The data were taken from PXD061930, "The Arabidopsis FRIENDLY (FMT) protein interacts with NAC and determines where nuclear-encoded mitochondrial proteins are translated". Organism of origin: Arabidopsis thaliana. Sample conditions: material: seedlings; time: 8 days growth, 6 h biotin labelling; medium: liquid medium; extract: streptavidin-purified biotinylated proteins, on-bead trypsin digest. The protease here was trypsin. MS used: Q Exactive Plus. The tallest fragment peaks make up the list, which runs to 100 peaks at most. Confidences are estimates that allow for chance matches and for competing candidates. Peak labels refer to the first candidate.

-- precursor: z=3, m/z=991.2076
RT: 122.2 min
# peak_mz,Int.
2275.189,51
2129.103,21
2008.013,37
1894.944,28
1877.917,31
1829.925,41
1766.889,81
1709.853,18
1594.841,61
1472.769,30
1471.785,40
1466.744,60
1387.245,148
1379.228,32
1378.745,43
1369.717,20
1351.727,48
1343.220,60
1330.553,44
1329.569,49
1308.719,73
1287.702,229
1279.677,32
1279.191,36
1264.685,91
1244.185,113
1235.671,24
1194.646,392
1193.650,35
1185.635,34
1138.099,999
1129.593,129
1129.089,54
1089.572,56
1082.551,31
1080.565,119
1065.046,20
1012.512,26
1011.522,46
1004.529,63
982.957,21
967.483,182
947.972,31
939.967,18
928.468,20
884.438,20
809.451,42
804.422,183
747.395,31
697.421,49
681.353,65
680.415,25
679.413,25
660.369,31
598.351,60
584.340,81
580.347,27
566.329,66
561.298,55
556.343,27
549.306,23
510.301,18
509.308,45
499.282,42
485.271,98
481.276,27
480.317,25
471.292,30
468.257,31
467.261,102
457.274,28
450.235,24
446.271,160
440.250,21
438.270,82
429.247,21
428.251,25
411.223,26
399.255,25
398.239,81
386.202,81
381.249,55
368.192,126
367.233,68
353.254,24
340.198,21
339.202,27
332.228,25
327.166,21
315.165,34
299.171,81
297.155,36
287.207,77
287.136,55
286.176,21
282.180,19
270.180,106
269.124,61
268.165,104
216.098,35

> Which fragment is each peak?
1138.099 [y22 2+] | 1194.646 [y23 2+] | 1287.702 [y25 2+] | 804.422 [y8] | 967.483 [y9] | 446.271 [y4] | 1387.245 [y27 2+] | 1129.593 [y22-NH3 2+] | 1080.565 [y10] | 1244.185 [y24 2+] | 270.180 [b3] | 268.165 [LPG internal] | 467.261 [b5-H2O] | 485.271 [b5] | 1264.685 [y12] | 386.202 [VAQS internal] | 584.340 [b6] | 299.171 [VAQ internal] | 1766.889 [y17] | 398.239 [b4] | 367.233 [VLPG internal] | 566.329 [b6-H2O] | 681.353 [y13-H2O 2+] | 1004.529 [y19 2+] | 1594.841 [y15] | 269.124 [AQS-H2O internal] | 1343.220 [y26-NH3 2+] | 1466.744 [y14] | 1089.572 [y21 2+] | 381.249 [LPGI internal] | 287.136 [AQS internal] | 561.298 [y5] | 1129.089 [y22-H2O 2+] | 2275.189 [y22] | 697.421 [b7] | 1351.727 [y26 2+] | 509.308 [PGILQ internal] | 2008.013 [y19] | 1279.191 [y25-NH3 2+] | 297.155 [QSV-H2O internal] | 216.098 [QS internal] | 1193.650 [y11] | 315.165 [QSV internal] | 1185.635 [y23-H2O 2+] | 747.395 [y7] | 947.972 [y18 2+] | 660.369 [y6] | 1877.917 [y18-NH3] | 1894.944 [y18] | 457.274 [a5] | 556.343 [a6] | 428.251 [QSVL internal] | 679.413 [b7-H2O] | 332.228 [y3] | 1235.671 [y24-NH3 2+] | 429.247 [y4-NH3] | 1709.853 [y16]

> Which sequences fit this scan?
VVAQSVLPGILQGDKSDALLYGSVDNGKK, confident

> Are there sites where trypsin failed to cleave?
n = 2; after K15 and K28.

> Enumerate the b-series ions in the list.
b3, b4, b5, b6 and b7.

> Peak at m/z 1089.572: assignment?
At m/z 1089.572: y21 2+, corresponding to the last 21 residues (GILQGDKSDALLYGSVDNGKK), charge 2+.

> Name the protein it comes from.
Clustered mitochondria protein (FMT, F4J5S1), residues 575 to 603 (other genes whose proteins hold it: 5).